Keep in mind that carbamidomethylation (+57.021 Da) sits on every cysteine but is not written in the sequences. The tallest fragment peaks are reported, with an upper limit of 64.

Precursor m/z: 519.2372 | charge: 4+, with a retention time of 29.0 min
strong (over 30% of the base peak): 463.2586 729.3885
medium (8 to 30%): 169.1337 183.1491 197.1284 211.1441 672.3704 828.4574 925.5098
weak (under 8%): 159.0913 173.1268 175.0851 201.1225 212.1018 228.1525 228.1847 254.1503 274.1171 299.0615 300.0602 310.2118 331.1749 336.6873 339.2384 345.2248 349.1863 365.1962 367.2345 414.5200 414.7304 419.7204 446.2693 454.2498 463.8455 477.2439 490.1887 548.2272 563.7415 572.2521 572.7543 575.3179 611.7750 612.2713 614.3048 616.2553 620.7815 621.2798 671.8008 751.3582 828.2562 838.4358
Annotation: 349.1863: y(2) +W(+15.99)K, 477.2439: y(4) +GA, 614.3048: y(5) +H, 751.3582: y(6) +H, 572.2521: y(9)²⁺ +NYD, 620.7815: y(10)²⁺ +P, 201.1225: b(2) +IS, 331.1749: y(2)-H2O, 563.7415: y(9)-NH3²⁺, 611.7750: y(10)-H2O²⁺, 612.2713: y(10)-NH3²⁺, 616.2553: b(5)-H2O, 173.1268: a(2), 159.0913: imm. W, 572.7543: y(9)²⁺ iso1, 621.2798: y(10)²⁺ iso1
Top candidate: ISWCSVTPNYDHHGAW(+15.99)K (tentative, 40%)
Measured neutral mass: 2072.920 Da

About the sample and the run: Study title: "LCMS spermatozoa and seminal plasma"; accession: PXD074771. The sample under study is from Equus caballus. Paired proteomic comparison of seminal plasma and spermatozoa fractions obtained from the same ejaculates of adult stallions. The aim is to compare abundance-based functional specialization between the two semen compartments. Experimental condition: material: spermatozoa (semen pellet). The proteins underwent trypsin digestion. The instrument was Q Exactive HF, and the fragmentation method was HCD.